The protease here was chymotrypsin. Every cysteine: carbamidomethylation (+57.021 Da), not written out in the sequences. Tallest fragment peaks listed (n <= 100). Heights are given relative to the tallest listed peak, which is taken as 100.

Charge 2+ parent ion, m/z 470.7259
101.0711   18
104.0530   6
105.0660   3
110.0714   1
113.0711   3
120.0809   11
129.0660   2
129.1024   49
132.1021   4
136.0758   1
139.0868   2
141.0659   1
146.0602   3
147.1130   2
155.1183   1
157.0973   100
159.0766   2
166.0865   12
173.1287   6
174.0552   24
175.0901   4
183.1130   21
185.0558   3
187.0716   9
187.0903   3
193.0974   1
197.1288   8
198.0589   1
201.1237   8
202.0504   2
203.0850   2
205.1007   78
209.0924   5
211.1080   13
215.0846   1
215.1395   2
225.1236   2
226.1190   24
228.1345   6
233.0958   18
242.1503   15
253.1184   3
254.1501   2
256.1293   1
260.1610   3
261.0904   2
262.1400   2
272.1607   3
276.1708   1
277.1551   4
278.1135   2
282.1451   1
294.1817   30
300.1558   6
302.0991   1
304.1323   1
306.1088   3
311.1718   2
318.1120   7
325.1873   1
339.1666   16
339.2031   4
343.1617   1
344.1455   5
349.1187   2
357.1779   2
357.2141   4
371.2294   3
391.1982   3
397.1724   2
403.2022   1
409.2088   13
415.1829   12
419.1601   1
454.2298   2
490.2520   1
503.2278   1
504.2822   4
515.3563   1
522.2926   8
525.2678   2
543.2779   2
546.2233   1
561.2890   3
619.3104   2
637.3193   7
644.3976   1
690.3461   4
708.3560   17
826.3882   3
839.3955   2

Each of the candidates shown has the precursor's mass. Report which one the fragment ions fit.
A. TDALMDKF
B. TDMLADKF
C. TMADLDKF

C fits best.

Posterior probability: 0.99
Peak labels:
a2	205.1007
y2	294.1817
b2	233.0958
y6	708.3560
y3	409.2088
y1	166.0865
internal ADLD	415.1829
F immonium	120.0809
y4	522.2926
y5	637.3193
internal MAD	318.1120
internal ADL	300.1558
M immonium	104.0530
internal DLD	344.1455
y6-H2O	690.3461
y2-NH3	277.1551
internal LDK	357.2141
y4-H2O	504.2822
y3-H2O	391.1982
y7	839.3955
y5-H2O	619.3104
b3	304.1323
b4	419.1601
y2-H2O	276.1708
b2-H2O	215.0846